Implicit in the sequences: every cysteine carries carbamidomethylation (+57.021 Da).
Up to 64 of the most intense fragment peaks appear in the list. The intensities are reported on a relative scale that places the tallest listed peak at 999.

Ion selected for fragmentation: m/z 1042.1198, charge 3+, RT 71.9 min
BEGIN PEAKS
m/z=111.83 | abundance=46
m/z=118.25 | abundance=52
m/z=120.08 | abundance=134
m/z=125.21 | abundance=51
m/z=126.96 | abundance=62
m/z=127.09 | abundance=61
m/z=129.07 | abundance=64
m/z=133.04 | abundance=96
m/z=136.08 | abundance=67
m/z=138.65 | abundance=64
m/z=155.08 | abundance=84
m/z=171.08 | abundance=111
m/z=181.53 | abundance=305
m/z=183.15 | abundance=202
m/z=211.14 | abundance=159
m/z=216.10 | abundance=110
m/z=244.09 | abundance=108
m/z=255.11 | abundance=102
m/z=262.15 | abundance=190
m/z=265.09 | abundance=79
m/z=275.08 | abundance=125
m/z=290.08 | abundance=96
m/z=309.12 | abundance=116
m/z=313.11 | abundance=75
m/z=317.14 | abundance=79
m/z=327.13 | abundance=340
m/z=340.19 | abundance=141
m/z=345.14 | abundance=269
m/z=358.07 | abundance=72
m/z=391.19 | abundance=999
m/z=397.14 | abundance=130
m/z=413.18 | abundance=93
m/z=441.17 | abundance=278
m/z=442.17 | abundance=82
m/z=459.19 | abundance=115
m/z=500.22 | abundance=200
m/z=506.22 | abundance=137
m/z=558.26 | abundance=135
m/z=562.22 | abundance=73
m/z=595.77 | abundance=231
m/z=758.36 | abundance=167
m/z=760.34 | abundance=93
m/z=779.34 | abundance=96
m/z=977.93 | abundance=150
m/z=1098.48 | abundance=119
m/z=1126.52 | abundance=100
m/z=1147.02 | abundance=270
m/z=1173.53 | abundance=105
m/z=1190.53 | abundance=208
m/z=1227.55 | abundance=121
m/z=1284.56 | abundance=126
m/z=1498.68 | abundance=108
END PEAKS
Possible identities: {"(fo)-TNTNVNCPIECFMPLDVQADRDDSRE": 0.40}
Annotation: 391.19 y3 | 327.13 b3-H2O | 441.17 b4-H2O | 1147.02 y19++ | 345.14 b3 | 595.77 y10++ | 1190.53 y10 | 183.15 internal-PI-CO | 758.36 y13++ | 211.14 internal-PI | 340.19 internal-PIE | 506.22 y4 | 558.26 b5 | 120.08 immonium F | 275.08 internal-NC | 1098.48 y18++ | 459.19 b4 | 216.10 a2 | 1498.68 y13-NH3 | 244.09 b2 | 1173.53 y10-NH3 | 133.04 immonium C(cam) | 290.08 internal-EC | 760.34 y6-NH3 | 317.14 a3

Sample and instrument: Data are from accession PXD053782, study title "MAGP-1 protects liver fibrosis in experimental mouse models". The biological material was derived from Mus musculus. Sample conditions: material: liver extracellular matrix scaffold; genotype: wild type (Mfap2+/+ littermate); treatment: carbon tetrachloride (CCl4) injection; time: 8 weeks of CCl4; extract: decellularized insoluble matrix, in-solution digest. The proteins underwent trypsin digestion. Which instrument and fragmentation? LTQ Orbitrap Elite and HCD.